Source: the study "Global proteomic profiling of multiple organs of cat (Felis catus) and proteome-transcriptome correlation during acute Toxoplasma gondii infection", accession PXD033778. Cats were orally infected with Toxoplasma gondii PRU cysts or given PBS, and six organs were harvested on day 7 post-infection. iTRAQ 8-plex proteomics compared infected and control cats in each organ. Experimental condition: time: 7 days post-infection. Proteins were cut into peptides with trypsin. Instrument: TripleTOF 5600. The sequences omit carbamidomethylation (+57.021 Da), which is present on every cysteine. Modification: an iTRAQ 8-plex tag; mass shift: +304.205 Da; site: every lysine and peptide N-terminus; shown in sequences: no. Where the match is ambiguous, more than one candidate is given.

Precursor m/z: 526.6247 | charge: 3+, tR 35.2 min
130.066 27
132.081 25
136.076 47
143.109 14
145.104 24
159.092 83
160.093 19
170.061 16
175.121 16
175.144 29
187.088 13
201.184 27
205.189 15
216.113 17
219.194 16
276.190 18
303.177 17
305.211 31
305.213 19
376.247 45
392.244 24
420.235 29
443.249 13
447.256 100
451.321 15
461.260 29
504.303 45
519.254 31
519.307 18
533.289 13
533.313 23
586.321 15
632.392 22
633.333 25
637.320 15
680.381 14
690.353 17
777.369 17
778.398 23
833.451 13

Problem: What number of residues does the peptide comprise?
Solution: Residues: 11.

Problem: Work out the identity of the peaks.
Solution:
ion	m/z
y1 +R	175.121
y2 +Q	303.177
y4 +SE	519.254
b1 +A	376.247
b2 +Q	504.303
b5 +LTD	833.451
tag ion	305.211

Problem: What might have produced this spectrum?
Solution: AQLTDLLSEQR
How sure: high